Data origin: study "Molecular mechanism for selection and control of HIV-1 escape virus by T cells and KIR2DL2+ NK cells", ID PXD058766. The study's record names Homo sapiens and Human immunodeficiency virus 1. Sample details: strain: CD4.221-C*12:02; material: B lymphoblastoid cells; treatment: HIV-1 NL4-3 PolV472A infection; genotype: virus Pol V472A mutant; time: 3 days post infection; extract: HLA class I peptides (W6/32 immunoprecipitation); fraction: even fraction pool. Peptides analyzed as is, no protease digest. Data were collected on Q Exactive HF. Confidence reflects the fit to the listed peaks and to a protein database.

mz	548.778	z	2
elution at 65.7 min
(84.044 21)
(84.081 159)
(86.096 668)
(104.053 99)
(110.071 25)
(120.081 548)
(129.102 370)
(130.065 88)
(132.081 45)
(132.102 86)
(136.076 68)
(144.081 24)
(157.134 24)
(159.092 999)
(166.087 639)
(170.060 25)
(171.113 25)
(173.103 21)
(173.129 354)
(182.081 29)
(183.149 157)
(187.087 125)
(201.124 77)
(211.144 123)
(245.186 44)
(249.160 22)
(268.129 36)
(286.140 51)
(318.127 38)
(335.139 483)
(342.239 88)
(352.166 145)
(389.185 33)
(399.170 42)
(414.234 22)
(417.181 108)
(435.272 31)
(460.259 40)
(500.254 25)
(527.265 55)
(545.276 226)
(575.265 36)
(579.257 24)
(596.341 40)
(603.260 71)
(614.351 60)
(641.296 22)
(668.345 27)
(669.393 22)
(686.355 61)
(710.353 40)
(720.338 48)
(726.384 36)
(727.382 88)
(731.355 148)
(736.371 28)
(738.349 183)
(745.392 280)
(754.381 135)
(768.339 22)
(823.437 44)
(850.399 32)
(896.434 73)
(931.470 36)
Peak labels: 166.087: y1 | 352.166: y2 | 768.339: y6 | 896.434: y7 | 201.124: b2 | 614.351: b6 | 745.392: b7 | 931.470: b8 | 596.341: b6-H2O | 727.382: b7-H2O | 173.129: a2 | 268.129: internal PST-H2O | 286.140: internal PST | 318.127: internal MW | 414.234: internal KPST | 417.181: internal PSTM | 603.260: internal PSTMW | 84.081: imm. K-NH3 | 86.096: imm. L/I | 104.053: imm. M | 120.081: imm. F | 159.092: imm. W
Match: SIKPSTMWF
Confidence: secure
Chemical formula: C52H77N11O13S; Theoretical neutral mass: 1095.5423 Da; Explained intensity: 59%; Backbone bonds with an ion: 5 of 8; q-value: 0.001; Protein match: Protein artemis (DCLRE1C, Q96SD1); Protein positions: 286-294; Neutral mass: 1095.541 Da; Order not fixed by the main ion series: S1-I2, P4-T6